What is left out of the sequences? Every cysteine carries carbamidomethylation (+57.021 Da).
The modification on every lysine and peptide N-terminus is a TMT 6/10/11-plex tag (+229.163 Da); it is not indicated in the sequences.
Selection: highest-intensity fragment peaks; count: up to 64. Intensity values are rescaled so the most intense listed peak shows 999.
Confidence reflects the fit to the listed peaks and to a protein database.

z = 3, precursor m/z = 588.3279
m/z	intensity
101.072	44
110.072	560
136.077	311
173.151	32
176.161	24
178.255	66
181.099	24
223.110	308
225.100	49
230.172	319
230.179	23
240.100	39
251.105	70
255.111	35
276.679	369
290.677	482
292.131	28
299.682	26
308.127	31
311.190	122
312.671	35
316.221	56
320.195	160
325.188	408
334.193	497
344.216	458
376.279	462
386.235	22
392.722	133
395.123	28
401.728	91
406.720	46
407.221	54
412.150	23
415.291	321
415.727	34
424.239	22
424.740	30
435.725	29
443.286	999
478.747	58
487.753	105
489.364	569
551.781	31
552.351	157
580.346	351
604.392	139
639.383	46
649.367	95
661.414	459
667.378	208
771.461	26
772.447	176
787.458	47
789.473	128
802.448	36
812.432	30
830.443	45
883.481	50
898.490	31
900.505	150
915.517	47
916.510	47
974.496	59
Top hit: no reliable match
Measured neutral mass: 1761.962 Da

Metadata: The material is from Desulfitobacterium hafniense DCB-2. Experimental condition: strain: DCB-2; material: cells; extract: OFF-Gel peptide fraction; fraction: 09. The enzyme used for digestion was trypsin. The peptide ions were fragmented by HCD; the mass spectrometer was Orbitrap Fusion Lumos.